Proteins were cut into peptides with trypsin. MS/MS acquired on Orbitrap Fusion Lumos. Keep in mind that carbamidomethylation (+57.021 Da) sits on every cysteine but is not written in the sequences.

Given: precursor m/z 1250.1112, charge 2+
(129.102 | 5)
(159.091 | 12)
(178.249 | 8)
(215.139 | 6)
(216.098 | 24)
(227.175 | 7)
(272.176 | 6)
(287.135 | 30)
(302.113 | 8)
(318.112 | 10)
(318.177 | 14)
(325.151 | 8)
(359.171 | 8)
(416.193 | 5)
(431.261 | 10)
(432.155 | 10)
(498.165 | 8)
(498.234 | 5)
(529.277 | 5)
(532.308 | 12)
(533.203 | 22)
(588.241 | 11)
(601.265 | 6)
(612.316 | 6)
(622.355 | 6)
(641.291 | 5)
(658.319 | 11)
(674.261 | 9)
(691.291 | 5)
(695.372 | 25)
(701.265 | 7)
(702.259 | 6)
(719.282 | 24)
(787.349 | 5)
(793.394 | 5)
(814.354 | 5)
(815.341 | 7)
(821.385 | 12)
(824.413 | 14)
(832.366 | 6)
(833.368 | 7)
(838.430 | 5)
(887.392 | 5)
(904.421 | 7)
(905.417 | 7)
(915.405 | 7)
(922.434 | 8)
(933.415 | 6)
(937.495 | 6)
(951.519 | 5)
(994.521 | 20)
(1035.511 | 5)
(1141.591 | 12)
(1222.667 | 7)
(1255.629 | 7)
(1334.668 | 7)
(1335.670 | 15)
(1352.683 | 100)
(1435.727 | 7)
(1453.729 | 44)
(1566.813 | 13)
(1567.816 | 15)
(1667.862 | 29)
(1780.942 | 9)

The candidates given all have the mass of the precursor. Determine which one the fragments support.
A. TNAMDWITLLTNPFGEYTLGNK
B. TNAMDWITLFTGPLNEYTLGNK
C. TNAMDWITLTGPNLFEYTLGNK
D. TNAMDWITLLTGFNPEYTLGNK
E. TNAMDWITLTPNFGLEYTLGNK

E

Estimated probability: 99%
Ion assignments:
1352.683  y12
1453.729  y13
287.135  b3
1667.862  y15
695.372  y6
216.098  b2
719.282  b6
533.203  b5
994.521  y9
1567.816  y14 isotope
824.413  y7
318.177  y3
1566.813  y14
532.308  y5
1141.591  y10
159.091  immonium W
658.319  internal PNFGLE
318.112  internal AMD
431.261  y4
432.155  internal NAMD
1780.942  y16
359.171  internal PNF
302.113  internal DW
1255.629  y11
815.341  b7-NH3
701.265  b6-H2O
1334.668  y12-H2O
1435.727  y13-H2O
915.405  b8-H2O
905.417  a8
832.366  b7
702.259  b6-NH3
933.415  b8
937.495  y8
215.139  internal IT
416.193  internal PNFG
814.354  b7-H2O
129.102  y1-H2O
529.277  internal PNFGL
691.291  a6